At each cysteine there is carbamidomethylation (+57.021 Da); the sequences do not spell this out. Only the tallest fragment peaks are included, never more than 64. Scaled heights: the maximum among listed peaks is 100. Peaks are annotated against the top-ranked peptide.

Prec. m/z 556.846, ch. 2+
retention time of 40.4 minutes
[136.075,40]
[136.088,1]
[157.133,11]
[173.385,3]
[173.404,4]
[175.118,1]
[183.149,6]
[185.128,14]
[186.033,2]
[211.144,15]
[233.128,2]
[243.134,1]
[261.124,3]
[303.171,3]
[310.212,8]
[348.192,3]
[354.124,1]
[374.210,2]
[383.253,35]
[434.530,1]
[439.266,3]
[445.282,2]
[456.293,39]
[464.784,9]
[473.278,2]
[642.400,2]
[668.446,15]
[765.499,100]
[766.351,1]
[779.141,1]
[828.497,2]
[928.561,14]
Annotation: 175.118 = y1 +R; 456.293 = y4 +PIA; 668.446 = y6 +LV; 765.499 = y7 +P; 383.253 = y7^2; 928.561 = y8 +Y; 464.784 = y8^2; 185.128 = b2 +AL; 348.192 = b3 +Y; 439.266 = y4-NH3; 157.133 = a2; 183.149 = int(PL-CO); 211.144 = int(PL); 233.128 = int(YP-CO); 261.124 = int(YP); 310.212 = int(PLV); 374.210 = int(LYP); 473.278 = int(YPLV); 136.075 = immonium Y
Possible identities:
1. ALYPLVPIAR (firm, 99%)
Modifications: none
Elemental formula: C54H89N13O12
Calculated monoisotopic mass: 1111.6754 Da
Intensity explained: 93%
Cleavages seen: 5 of 9
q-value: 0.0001
Protein match: N-acetyltransferase domain-containing protein (FEAC_27800, A0A0D8FQD7)
Residues: 153-162
Order taken from the database: A1-L2, L5-V6, P7-A9

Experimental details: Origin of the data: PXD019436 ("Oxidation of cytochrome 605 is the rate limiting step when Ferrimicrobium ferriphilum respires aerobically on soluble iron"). Material from Ferrimicrobium acidiphilum DSM 19497 was analysed. Sample conditions: run type: fraction series; strain: DSM 19497; material: cells; fraction: basic reverse phase fraction 02. The digestion used trypsin. The peptide ions were fragmented by HCD; the mass spectrometer was Orbitrap Fusion.